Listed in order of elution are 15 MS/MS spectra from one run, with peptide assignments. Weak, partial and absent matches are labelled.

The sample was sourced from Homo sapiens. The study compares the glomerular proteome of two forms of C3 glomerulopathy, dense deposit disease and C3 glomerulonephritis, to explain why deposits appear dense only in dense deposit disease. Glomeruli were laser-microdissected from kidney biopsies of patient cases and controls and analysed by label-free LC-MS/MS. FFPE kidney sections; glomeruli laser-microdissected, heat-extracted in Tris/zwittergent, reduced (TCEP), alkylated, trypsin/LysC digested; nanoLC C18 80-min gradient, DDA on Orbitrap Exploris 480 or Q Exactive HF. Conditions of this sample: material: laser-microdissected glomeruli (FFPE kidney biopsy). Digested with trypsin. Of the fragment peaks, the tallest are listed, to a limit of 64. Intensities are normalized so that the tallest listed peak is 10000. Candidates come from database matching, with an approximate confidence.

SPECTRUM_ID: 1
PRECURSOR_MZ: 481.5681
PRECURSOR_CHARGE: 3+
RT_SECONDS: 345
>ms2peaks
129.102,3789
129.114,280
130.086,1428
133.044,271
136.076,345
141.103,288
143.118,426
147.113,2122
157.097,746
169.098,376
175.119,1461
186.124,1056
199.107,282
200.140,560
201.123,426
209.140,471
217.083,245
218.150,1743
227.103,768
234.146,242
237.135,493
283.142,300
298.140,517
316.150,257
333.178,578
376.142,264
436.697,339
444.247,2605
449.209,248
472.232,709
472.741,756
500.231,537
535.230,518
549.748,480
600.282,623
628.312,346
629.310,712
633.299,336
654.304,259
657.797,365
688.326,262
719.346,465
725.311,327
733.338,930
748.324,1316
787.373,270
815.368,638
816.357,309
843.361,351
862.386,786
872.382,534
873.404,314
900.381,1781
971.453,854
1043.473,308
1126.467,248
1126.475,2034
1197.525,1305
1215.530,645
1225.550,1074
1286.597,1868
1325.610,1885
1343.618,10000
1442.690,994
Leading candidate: VGSKC[+57.0215]C[+57.0215]K[+42.0106]HPEAK (0.85) or VGSK[+42.0106]C[+57.0215]C[+57.0215]KHPEAK (0.05)
The peaks do not settle the modification site.
Theoretical neutral mass: 1441.6806 Da; Share of listed intensity explained: 58%; Bonds covered: 7 of 11; Order not fixed by the main ion series: K4-K7, P9-E10
Ion assignments (best match): 129.102 (a2) | 130.086 (y1-17) | 133.044 (imm. C(cam)) | 143.118 (imm. K(ac)) | 147.113 (y1) | 157.097 (b2) | 199.107 (internal PE-28) | 200.140 (y2-18) | 201.123 (y2-17) | 218.150 (y2) | 227.103 (internal PE) | 298.140 (internal PEA) | 444.247 (y4) | 500.231 (b8^2+) | 600.282 (y9^2+) | 862.386 (b7) | 1225.550 (b10) | 1286.597 (y10) | 1325.610 (y11-18) | 1343.618 (y11) | 1442.690 (precursor)

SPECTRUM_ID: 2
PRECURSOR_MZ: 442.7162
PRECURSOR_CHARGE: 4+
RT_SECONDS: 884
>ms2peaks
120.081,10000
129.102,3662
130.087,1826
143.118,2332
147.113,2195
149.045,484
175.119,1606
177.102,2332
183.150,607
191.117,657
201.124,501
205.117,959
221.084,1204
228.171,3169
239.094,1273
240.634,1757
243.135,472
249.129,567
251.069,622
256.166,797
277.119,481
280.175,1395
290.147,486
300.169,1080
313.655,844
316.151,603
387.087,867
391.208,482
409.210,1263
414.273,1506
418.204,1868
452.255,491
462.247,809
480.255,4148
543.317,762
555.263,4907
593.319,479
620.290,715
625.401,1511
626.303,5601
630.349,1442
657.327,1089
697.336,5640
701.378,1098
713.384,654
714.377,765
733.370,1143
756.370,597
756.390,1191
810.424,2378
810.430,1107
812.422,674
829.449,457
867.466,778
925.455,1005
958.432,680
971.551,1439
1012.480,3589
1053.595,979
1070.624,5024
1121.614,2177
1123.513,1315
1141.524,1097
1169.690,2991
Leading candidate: K[+14.0157]HEAFESDLAAHQDR (0.80) or KHE[+14.0157]AFESDLAAHQDR (0.05) or none of these (0.15)
The peaks do not settle the modification site.
Ion assignments (best match): 120.081 (imm. F) | 175.119 (y1) | 205.117 (b3^2+) | 240.634 (b4^2+) | 256.166 (internal LAA) | 277.119 (internal FE) | 280.175 (b2) | 290.147 (y2) | 313.655 (y5^2+) | 316.151 (internal SDL) | 391.208 (b3-18) | 418.204 (y3) | 462.247 (b4-18) | 480.255 (b4) | 555.263 (y4) | 626.303 (y5) | 697.336 (y6) | 756.370 (b6) | 810.424 (y7) | 925.455 (y8) | 958.432 (b8) | 1012.480 (y9) | 1123.513 (y10-18) | 1141.524 (y10)

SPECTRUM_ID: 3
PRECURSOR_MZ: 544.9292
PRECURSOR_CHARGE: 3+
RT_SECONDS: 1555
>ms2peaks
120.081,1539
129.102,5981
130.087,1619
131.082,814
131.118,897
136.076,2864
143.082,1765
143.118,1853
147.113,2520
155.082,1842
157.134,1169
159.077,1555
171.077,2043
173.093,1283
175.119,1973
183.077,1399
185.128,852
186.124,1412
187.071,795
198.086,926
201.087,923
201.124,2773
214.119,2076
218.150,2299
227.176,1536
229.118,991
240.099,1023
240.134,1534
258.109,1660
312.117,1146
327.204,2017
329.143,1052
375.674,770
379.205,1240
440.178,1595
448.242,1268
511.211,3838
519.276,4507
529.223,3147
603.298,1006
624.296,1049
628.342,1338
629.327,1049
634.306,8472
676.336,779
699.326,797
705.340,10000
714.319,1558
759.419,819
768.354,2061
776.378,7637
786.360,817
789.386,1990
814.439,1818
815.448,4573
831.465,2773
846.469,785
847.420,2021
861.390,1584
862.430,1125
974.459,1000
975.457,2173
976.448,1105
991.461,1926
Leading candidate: EAQQ[+0.9840]ALGSAAADATEAK (0.65) or EAQ[+0.9840]QALGSAAADATEAK (0.35)
The peaks do not settle the modification site.
Ion assignments (best match): 129.102 (y1-18) | 130.087 (y1-17) | 131.082 (internal SA-28) | 143.082 (internal AA) | 147.113 (y1) | 157.134 (internal AL-28) | 159.077 (internal SA) | 173.093 (a2) | 183.077 (b2-18) | 185.128 (internal AL) | 187.071 (internal AD) | 201.087 (b2) | 201.124 (y2-17) | 214.119 (internal AAA) | 218.150 (y2) | 258.109 (internal QQ[+0.9840]) | 312.117 (b3-17) | 329.143 (b3) | 440.178 (b4-18) | 448.242 (y4) | 511.211 (b5-18) | 519.276 (y5) | 529.223 (b5) | 624.296 (b6-18) | 634.306 (y6) | 699.326 (b7) | 705.340 (y7) | 768.354 (b8-18) | 776.378 (y8) | 786.360 (b8) | 847.420 (y9) | 974.459 (y11-17) | 991.461 (y11)

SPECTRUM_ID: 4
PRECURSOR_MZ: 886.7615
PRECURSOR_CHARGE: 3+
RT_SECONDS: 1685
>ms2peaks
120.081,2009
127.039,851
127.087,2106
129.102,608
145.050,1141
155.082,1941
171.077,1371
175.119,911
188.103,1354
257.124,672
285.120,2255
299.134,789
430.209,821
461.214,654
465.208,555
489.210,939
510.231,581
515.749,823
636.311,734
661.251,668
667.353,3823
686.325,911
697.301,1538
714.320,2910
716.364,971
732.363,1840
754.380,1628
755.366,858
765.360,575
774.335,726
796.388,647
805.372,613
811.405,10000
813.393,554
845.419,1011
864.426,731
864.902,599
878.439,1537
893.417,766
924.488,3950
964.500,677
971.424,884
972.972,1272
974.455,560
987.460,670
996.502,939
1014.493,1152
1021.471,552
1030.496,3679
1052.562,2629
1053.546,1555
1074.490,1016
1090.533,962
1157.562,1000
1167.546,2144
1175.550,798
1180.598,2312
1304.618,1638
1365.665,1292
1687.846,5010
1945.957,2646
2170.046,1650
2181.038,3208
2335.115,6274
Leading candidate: GFP[+15.9949]GNPGAP[+15.9949]GSPGPAGQQGAIGSP[+15.9949]GPAGPR (0.35) or none of these (0.65)
Ion assignments: 120.081 (imm. F) | 127.087 (internal PG-28) | 155.082 (internal PG) | 171.077 (internal P[+15.9949]G) | 175.119 (y1) | 257.124 (internal QQ) | 285.120 (internal P[+15.9949]GN) | 299.134 (internal GAP[+15.9949]G) | 461.214 (a5) | 489.210 (b5) | 510.231 (internal P[+15.9949]GNPGA) | 667.353 (y7) | 686.325 (a8) | 697.301 (b8-17) | 714.320 (b8) | 754.380 (y8) | 811.405 (y9) | 924.488 (y10) | 971.424 (b11) | 972.972 (y22^2+) | 1052.562 (y12) | 1180.598 (y13) | 1365.665 (y15) | 1687.846 (y19) | 2170.046 (y25)

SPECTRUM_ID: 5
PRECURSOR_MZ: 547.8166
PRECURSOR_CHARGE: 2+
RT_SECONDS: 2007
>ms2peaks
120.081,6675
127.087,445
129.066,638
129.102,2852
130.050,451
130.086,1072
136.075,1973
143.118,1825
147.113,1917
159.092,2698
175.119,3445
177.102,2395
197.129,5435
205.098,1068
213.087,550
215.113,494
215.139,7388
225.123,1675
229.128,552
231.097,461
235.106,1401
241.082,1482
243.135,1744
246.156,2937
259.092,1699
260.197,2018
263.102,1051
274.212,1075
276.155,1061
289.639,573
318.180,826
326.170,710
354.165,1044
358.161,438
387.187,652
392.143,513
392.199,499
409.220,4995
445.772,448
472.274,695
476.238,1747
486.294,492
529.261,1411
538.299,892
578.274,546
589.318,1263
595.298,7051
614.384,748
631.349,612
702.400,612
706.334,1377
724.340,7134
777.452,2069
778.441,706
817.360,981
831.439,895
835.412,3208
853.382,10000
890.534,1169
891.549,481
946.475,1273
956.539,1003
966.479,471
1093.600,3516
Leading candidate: no confident match

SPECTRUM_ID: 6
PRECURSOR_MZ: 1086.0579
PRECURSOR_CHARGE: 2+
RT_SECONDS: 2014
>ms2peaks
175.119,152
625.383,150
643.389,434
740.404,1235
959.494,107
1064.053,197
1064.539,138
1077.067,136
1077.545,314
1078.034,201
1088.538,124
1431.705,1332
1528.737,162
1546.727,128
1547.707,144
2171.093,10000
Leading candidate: LQNIRN[+0.9840]TIEETGNLAEQAR (0.90)
Theoretical neutral mass: 2170.0978 Da; Share of listed intensity explained: 93%; Bonds covered: 5 of 18; Order not fixed by the main ion series: L1-R5, T7-E9, T11-A18
Ion assignments: 175.119 (y1) | 625.383 (b5) | 740.404 (b6) | 959.494 (y9) | 1077.067 (precursor-18^2+) | 1077.545 (precursor-17^2+) | 1088.538 (y10) | 1431.705 (y13) | 1528.737 (y14-18) | 1546.727 (y14) | 2171.093 (precursor)

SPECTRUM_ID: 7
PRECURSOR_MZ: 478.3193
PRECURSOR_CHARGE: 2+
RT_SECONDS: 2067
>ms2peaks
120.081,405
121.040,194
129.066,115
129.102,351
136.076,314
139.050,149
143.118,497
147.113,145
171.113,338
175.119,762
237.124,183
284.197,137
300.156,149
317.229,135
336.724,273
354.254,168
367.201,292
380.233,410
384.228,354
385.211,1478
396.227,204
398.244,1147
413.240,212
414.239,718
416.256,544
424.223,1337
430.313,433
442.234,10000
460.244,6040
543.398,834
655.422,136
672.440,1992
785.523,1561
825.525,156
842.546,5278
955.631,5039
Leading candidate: IGIEIIK[+14.0157]R (0.90)
Theoretical neutral mass: 954.6226 Da; Share of listed intensity explained: 42%; Bonds covered: 7 of 7; Order not fixed by the main ion series: none
Ion assignments: 143.118 (a2) | 171.113 (b2) | 175.119 (y1) | 284.197 (b3) | 300.156 (internal GIE) | 317.229 (y2) | 336.724 (y5^2+) | 413.240 (b4) | 430.313 (y3) | 543.398 (y4) | 672.440 (y5) | 785.523 (y6) | 825.525 (y7-17) | 842.546 (y7) | 955.631 (precursor)

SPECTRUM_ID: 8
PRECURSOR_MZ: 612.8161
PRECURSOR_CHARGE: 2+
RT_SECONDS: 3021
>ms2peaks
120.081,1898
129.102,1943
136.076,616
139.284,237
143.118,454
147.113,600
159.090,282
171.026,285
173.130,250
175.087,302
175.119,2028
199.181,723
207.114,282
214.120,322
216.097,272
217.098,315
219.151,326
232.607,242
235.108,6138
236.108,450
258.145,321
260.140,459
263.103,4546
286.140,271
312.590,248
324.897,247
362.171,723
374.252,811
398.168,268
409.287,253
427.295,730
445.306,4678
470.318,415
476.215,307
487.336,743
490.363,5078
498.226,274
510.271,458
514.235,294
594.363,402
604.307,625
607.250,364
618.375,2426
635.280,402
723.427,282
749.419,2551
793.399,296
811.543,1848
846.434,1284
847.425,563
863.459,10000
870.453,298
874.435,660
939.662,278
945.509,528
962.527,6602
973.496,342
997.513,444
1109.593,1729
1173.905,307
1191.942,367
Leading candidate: DFVNMMLGK[+14.0157]R (0.90)
Theoretical neutral mass: 1223.6155 Da; Share of listed intensity explained: 61%; Bonds covered: 8 of 9; Order not fixed by the main ion series: G8-K9
Ion assignments: 120.081 (imm. F) | 175.119 (y1) | 214.120 (internal VN) | 235.108 (a2) | 263.103 (b2) | 362.171 (b3) | 374.252 (y3) | 476.215 (b4) | 487.336 (y4) | 604.307 (precursor-17^2+) | 607.250 (b5) | 618.375 (y5) | 749.419 (y6) | 846.434 (y7-17) | 863.459 (y7) | 945.509 (y8-17) | 962.527 (y8) | 1109.593 (y9)

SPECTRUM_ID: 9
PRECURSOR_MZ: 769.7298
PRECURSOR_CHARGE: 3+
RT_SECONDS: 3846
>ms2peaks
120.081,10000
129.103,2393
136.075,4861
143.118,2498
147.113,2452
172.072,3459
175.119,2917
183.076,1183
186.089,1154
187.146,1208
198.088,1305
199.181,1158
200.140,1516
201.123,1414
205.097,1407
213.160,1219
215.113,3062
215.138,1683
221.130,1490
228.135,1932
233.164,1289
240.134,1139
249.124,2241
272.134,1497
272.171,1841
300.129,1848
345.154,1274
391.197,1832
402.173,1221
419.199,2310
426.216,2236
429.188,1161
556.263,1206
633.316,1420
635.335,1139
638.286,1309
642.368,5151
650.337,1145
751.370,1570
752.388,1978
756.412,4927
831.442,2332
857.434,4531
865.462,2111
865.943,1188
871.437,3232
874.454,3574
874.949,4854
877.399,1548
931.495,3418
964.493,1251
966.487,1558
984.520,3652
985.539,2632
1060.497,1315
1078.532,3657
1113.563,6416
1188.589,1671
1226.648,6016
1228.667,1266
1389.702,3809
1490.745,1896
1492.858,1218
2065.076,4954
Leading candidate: no reliable match

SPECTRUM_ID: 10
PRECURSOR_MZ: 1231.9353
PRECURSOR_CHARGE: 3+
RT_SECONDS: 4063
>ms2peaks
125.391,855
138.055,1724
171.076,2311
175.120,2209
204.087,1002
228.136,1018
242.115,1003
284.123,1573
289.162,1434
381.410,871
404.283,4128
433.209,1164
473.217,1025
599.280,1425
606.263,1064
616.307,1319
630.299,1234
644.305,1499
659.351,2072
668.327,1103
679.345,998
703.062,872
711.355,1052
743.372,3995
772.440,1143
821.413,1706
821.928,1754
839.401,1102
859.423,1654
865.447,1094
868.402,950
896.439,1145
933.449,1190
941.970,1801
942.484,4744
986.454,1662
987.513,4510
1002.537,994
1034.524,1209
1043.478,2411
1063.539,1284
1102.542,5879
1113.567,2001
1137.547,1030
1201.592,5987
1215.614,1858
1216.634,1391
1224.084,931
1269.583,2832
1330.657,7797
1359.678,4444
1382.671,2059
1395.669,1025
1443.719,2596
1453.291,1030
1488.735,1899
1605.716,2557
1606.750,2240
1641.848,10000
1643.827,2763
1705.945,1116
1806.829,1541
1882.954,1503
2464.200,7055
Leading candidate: FPGDQVVN[+0.9840]GAGPELSTGPSPGSPTLDIDQSIEQLNR (0.65) or none of these (0.35)
Ion assignments: 175.120 (y1) | 228.136 (internal QV) | 242.115 (internal GPS) | 284.123 (internal GPE) | 289.162 (y2) | 616.307 (a6) | 644.305 (b6) | 659.351 (y5) | 743.372 (b7) | 772.440 (y6) | 821.413 (y14^2+) | 933.449 (y17-17^2+) | 941.970 (y17^2+) | 986.454 (b10) | 987.513 (y8) | 1043.478 (b11) | 1102.542 (y9) | 1215.614 (y10) | 1269.583 (b13) | 1330.657 (y11) | 1382.671 (b14) | 1443.719 (y12) | 1641.848 (y14) | 1882.954 (y17)

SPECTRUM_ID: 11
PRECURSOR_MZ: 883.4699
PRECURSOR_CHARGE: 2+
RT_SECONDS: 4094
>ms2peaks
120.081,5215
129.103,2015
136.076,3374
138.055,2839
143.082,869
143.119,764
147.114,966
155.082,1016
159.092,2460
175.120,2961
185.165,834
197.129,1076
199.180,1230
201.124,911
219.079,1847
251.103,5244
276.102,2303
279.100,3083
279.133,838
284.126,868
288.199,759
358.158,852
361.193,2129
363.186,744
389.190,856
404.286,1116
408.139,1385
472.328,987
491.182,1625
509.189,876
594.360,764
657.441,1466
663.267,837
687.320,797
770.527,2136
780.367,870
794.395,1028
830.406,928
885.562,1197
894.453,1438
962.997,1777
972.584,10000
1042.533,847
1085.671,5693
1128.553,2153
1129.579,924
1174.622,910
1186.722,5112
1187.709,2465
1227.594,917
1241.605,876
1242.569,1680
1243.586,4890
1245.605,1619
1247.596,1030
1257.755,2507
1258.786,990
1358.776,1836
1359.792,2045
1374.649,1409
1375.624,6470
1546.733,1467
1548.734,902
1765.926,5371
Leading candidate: DYETATLSDIK[+57.0215]ALIR (0.90)
Theoretical neutral mass: 1764.9258 Da; Share of listed intensity explained: 39%; Bonds covered: 12 of 14; Order not fixed by the main ion series: D1-Y2, A12-L13
Ion assignments: 136.076 (imm. Y) | 175.120 (y1) | 201.124 (internal LS) | 251.103 (a2) | 279.100 (b2) | 288.199 (y2) | 408.139 (b3) | 472.328 (y4) | 491.182 (b4-18) | 509.189 (b4) | 657.441 (y5) | 663.267 (b6-18) | 770.527 (y6) | 885.562 (y7) | 972.584 (y8) | 1085.671 (y9) | 1186.722 (y10) | 1257.755 (y11)

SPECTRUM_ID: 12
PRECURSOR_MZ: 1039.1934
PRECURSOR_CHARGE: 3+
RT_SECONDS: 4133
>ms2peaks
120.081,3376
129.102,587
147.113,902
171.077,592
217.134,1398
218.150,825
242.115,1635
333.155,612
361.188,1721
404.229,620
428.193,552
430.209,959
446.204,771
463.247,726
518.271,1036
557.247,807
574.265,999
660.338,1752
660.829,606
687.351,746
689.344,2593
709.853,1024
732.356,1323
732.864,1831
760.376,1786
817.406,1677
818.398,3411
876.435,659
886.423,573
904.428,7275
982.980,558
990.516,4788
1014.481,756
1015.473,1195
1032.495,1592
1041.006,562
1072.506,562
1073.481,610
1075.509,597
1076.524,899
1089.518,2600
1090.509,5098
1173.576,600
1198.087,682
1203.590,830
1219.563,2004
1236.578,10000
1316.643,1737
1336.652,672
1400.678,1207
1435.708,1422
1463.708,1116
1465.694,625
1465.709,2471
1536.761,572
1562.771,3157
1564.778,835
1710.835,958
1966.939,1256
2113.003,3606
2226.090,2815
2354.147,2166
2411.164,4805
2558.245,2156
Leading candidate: no reliable match

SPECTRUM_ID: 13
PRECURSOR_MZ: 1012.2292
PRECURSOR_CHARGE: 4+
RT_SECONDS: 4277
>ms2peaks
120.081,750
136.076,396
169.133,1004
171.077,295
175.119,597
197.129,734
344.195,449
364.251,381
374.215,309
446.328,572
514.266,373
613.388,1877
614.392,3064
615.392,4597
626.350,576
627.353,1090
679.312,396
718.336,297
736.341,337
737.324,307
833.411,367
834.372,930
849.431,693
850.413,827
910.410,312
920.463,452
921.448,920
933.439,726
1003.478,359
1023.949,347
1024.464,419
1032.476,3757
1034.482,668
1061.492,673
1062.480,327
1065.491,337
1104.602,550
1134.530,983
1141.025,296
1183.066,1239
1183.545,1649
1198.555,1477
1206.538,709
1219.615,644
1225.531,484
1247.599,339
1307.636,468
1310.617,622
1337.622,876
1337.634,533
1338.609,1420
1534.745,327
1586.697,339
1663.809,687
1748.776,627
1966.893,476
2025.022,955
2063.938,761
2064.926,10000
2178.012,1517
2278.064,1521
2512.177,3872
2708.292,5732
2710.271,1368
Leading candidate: AHN[+0.9840]QDLGLAGSC[+57.0215]LPVFSTLPFAYC[+57.0215]NIHQVC[+57.0215]HYAQR (0.45) or AHNQ[+0.9840]DLGLAGSC[+57.0215]LPVFSTLPFAYC[+57.0215]NIHQVC[+57.0215]HYAQR (0.30) or none of these (0.25)
The peaks do not settle the modification site.
Ion assignments (best match): 120.081 (imm. F) | 136.076 (imm. Y) | 169.133 (internal PV-28) | 175.119 (y1) | 197.129 (internal PV) | 344.195 (internal PVF) | 374.215 (y3) | 718.336 (b14^2+) | 737.324 (b7) | 834.372 (y6) | 850.413 (b8) | 910.410 (y14^2+) | 921.448 (b9) | 933.439 (y7) | 1023.949 (y16-17^2+) | 1032.476 (y16^2+) | 1061.492 (y8) | 1065.491 (b11) | 1183.066 (y19^2+) | 1198.555 (y9) | 1225.531 (b12) | 1247.599 (y20-18^2+) | 1310.617 (a13) | 1338.609 (b13) | 1534.745 (b15) | 1663.809 (b16-18) | 1748.776 (y13) | 1966.893 (y15) | 2063.938 (y16) | 2278.064 (y18) | 2512.177 (y20) | 2708.292 (y22)

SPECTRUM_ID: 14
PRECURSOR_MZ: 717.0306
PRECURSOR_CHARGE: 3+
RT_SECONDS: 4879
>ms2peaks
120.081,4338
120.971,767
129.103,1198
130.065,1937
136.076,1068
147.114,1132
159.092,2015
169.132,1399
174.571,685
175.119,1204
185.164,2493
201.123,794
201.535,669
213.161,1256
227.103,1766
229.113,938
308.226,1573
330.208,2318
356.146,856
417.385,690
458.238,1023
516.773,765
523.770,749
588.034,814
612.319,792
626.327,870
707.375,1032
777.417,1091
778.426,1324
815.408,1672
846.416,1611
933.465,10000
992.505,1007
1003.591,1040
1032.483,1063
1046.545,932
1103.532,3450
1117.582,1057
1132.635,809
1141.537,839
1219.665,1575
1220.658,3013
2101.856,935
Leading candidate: FLVHDSFWALPEQFLGN[+0.9840]K (0.50) or FLVHDSFWALPEQ[+0.9840]FLGNK (0.40)
The peaks do not settle the modification site.
Ion assignments (best match): 120.081 (imm. F) | 129.103 (y1-18) | 147.114 (y1) | 159.092 (imm. W) | 185.164 (internal LV-28) | 213.161 (internal LV) | 227.103 (internal PE) | 458.238 (y8-18^2+) | 523.770 (y9^2+) | 612.319 (b5) | 707.375 (y6) | 846.416 (b7) | 933.465 (y8) | 992.505 (y17-18^2+) | 1032.483 (b8) | 1046.545 (y9) | 1103.532 (b9) | 1117.582 (y10)

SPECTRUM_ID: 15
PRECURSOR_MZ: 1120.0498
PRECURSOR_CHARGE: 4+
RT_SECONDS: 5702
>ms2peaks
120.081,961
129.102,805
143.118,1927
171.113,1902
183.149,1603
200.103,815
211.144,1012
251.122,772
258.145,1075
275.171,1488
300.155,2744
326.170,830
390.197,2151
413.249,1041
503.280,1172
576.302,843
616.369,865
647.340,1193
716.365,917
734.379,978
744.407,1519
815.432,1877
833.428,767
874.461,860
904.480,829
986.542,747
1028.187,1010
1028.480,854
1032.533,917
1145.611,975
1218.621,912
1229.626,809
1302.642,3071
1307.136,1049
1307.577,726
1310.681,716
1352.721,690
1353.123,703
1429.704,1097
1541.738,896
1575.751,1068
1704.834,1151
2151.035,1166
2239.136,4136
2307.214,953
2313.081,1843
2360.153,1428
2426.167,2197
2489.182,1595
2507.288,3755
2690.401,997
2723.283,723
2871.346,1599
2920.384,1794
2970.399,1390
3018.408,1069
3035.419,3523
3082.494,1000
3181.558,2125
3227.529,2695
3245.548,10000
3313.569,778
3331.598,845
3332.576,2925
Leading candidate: AVEIYASVAQLSPLDSETLENEAN[+0.9840]NIKM[+15.9949]EAENLEQLIDQK (0.20) or AVEIYASVAQLSPLDSETLEN[+0.9840]EANNIKM[+15.9949]EAENLEQLIDQK (0.20) or AVEIYASVAQLSPLDSETLENEANN[+0.9840]IKM[+15.9949]EAENLEQLIDQK (0.20) or AVEIYASVAQLSPLDSETLENEANNIKM[+15.9949]EAENLEQLIDQK with an M+1 precursor (0.10) or none of these (0.30)
Ion assignments (best match): 129.102 (y1-18) | 143.118 (a2) | 171.113 (b2) | 183.149 (internal PL-28) | 200.103 (internal AQ) | 211.144 (internal PL) | 258.145 (y2-17) | 275.171 (y2) | 300.155 (b3) | 326.170 (internal PLD) | 390.197 (y3) | 503.280 (y4) | 576.302 (b5) | 616.369 (y5) | 647.340 (b6) | 716.365 (b7-18) | 734.379 (b7) | 815.432 (b8-18) | 833.428 (b8) | 904.480 (b9) | 986.542 (y8) | 1032.533 (b10) | 1145.611 (b11) | 1229.626 (y10) | 1429.704 (y12) | 1704.834 (y14) | 2360.153 (b22) | 2426.167 (y21-64) | 2920.384 (y25) | 3018.408 (y26-17) | 3035.419 (y26) | 3181.558 (y28-64) | 3227.529 (y28-18) | 3245.548 (y28) | 3332.576 (y29)